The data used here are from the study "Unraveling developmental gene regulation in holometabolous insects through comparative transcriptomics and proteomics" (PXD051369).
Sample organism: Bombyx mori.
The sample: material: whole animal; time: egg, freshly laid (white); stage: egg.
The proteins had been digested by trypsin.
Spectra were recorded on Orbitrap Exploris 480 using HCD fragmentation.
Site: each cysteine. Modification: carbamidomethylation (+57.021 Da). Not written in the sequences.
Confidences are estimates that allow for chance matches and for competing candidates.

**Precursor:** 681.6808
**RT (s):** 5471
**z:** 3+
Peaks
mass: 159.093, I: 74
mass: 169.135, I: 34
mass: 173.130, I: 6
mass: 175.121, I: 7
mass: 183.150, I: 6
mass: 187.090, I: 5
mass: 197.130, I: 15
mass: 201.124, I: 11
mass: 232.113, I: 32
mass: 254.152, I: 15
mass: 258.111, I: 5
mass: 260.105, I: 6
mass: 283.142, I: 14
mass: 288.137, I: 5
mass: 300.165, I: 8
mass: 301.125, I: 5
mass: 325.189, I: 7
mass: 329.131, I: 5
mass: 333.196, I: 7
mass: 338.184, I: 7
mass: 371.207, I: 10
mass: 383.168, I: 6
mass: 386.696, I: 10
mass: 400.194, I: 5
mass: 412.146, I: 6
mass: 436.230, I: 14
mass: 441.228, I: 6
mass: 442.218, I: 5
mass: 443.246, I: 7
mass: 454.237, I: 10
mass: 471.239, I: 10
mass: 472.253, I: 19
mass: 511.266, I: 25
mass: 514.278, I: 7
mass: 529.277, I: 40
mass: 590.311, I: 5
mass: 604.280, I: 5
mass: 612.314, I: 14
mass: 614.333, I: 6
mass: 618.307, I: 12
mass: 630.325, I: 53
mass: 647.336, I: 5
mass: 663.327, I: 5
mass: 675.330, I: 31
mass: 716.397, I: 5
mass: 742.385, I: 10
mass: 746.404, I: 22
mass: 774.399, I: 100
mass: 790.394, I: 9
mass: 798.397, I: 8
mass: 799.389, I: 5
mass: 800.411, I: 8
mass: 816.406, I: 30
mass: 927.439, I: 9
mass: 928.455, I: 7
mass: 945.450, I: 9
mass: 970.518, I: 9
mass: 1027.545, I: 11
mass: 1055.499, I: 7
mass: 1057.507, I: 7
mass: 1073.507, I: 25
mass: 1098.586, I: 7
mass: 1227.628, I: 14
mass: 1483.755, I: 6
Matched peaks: no assignments
Leading candidate: no confident match
Precursor neutral mass: 2042.021 Da